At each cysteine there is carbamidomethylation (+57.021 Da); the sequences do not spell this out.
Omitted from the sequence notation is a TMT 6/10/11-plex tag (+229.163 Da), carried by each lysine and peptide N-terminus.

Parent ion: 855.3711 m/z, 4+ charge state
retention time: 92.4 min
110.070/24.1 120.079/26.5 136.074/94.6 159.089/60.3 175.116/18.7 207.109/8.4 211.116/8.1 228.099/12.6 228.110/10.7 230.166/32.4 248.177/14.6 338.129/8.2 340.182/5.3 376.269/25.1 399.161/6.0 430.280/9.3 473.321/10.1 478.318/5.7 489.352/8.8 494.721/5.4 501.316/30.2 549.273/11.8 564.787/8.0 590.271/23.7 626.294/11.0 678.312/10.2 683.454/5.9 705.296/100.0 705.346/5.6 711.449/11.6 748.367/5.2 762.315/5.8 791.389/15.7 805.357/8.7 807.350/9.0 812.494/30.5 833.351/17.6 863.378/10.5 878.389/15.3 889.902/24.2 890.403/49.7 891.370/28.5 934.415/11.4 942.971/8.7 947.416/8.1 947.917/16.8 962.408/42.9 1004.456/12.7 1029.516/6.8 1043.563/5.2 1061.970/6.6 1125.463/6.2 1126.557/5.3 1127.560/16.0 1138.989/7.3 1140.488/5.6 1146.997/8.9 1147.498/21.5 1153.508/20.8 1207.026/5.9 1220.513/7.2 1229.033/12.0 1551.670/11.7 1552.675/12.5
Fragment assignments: y(1) (175.116), y(4) (549.273), y(5) (678.312), y(6) (807.350), y(7) (878.389), y(9) (1153.508), y(12) (1551.670), y(14)^2 (889.902), y(15)^2 (947.416), y(19)^2 (1147.498), y(20)^2 (1229.033), b(3) (590.271), b(4) (705.296), b(5) (891.370), b(6) (962.408), b(7) (1125.463), y(8)-H2O^2 (494.721), y(19)-NH3^2 (1138.989), y(20)-NH3^2 (1220.513), a(5) (863.378), a(6) (934.415), PWD internal (399.161), imm. F (120.079), imm. Y (136.074), imm. W (159.089), intact tag (230.166), y(14)^2 iso1 (890.403), y(15)^2 iso1 (947.917), y(12) iso1 (1552.675)
Putative peptide: MNDDWAYGN(deam)DIDARPWDFQAEECTLR
Assignment confidence: low
Runners-up: MNDDWAYGNDIDARPWDFQAEECTLR isolated at M+1 (very low)

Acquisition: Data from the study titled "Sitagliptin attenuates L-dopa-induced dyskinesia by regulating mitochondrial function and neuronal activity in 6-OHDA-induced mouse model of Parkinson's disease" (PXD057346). The sample was sourced from Mus musculus. Recorded for this sample: run type: fraction series; material: striatum; mixed conditions: vehicle + L-dopa and sitagliptin + L-dopa; fraction: fraction 09. Protease: trypsin. Mass spectrometer: Orbitrap Exploris 240. Fragmentation method: HCD.